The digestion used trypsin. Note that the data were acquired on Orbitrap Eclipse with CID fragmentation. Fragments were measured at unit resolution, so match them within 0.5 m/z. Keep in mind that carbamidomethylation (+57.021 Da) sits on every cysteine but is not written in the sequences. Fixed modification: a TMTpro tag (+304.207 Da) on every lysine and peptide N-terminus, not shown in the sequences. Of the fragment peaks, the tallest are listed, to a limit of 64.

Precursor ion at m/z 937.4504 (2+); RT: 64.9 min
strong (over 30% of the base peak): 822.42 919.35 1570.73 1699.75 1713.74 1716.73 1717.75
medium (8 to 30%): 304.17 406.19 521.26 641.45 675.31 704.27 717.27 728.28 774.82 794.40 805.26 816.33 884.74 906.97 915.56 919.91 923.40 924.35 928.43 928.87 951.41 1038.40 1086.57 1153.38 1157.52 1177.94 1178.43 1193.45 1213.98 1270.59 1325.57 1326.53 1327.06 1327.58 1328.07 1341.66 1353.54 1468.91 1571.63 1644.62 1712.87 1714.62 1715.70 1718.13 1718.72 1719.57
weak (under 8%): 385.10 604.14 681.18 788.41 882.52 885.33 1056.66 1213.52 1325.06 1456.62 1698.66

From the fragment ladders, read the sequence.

Precursor record: m/z 937.4504 | charge 2+ | neutral mass 1872.886 Da.

y series, read from the C-terminus, starting from water plus a proton (19.018):
y2 304.17: +285.15 = a gap consistent with E + R, or V + W
y 604.14: +299.97 = a gap consistent with H + Y, or N + W
y 717.27: +113.13 = L/I
y 788.41: +71.14 = A
y 951.41: +163.00 = Y
y 1193.45: +242.04 = a gap consistent with E + L/I, or N + Q
y 1353.54: +160.09 = C(+57.02)
From the final y ion to the full peptide (MH+): 520.35 = a gap consistent with D + T, or E + S, after taking off the terminal +304.21

Stepping through the b ions from the N-terminus, beginning from a proton (1.007):
b2 521.26: +520.25 = a gap consistent with D + T, or E + S, after taking off the terminal +304.21
b3 681.18: +159.92 = C(+57.02)
b4 794.40: +113.22 = L/I
b5 923.40: +129.00 = E
b6 1086.57: +163.17 = Y
b7 1157.52: +70.95 = A
b8 1270.59: +113.07 = L/I
b9 1341.66: +71.07 = A
b11 1570.73: +229.07 = a gap consistent with D + N, or Q + T
b12 1699.75: +129.02 = E
Interval from the last b ion to the full peptide (MH+ less H2O): 156.13 = R

These steps get as far as {520.25}CLEYALA{229.07}ER, leaving the gaps open. Mass does not tell L from I, so L stands for either.

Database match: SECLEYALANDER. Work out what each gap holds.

Gap 520.25 -> [TMTpro]-SE (520.282)
Gap 229.07 -> ND (229.070)
Total: 1872.885 Da calculated, 1872.886 Da from the precursor.

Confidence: near certain, 99%
Fragment matches: b11 1570.73, b12 1699.75, b7 1157.52, b5 923.40, b8 1270.59, b6 1086.57, y2 304.17, b9 1341.66, parent-H2O++ 928.43, y8 951.41, y6 717.27, b4 794.40, y11 1353.54, b2 521.26, y10 1193.45, b5 isotope 924.35, b11 isotope 1571.63, y7 788.41, y5 604.14, b3 681.18